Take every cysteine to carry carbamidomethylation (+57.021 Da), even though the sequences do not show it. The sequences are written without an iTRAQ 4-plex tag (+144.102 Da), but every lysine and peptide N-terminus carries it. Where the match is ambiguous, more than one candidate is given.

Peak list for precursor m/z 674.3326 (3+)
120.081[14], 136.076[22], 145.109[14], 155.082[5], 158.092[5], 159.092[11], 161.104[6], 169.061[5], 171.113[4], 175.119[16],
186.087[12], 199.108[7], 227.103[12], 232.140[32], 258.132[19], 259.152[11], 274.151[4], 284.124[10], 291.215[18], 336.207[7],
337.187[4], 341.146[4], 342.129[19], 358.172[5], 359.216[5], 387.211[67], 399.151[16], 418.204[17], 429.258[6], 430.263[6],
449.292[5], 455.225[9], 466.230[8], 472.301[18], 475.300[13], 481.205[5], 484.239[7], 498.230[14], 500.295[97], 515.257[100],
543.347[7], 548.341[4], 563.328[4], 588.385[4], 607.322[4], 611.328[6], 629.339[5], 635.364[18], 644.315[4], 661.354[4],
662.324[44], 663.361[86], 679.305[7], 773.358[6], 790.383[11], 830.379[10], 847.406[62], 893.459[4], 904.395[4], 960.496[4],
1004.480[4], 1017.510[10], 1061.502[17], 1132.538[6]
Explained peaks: y1+ 175.12, y2+ 232.14, y4+ 418.20, y5+ 515.26, y5++ 258.13, y6+ 662.32, y7+ 790.38, y8+ 847.41, y9+ 960.50, y10+ 1017.51, y11+ 1132.54, b1+ 259.15, b2+ 387.21, b3+ 500.30, b4+ 663.36, b7+ 1004.48, b8+ 1061.50, y1-NH3+ 158.09, y5-NH3+ 498.23, y6-H2O+ 644.32, y7-NH3+ 773.36, y8-NH3+ 830.38, a2+ 359.22, a3+ 472.30, a4+ 635.36, int(PG) 155.08, int(GL) 171.11, int(GQ) 186.09, int(PE-CO) 199.11, int(PE) 227.10, int(PGE) 284.12, int(PGEG) 341.15, int(PED) 342.13, int(PEDG) 399.15, immonium F 120.08, immonium Y 136.08, intact tag 145.11
Peptide matches:
  NQIYPEDGLGQFPGEGR	99%
Elemental formula: C86[13C]3H133N24[15N]O29; Theoretical neutral mass: 2019.9772 Da; Intensity explained: 83%; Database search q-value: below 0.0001; Species: Mus musculus; Neutral mass: 2019.976 Da; Order not fixed by the main ion series: P5-E6, G14-E15

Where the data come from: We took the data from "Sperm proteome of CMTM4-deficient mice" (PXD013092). Sampled organism(s): Mus musculus. Experimental condition: material: sperm; itraq mix: Cmtm4 knockout and wild type. Proteins were cut into peptides with trypsin. Recorded on Q Exactive.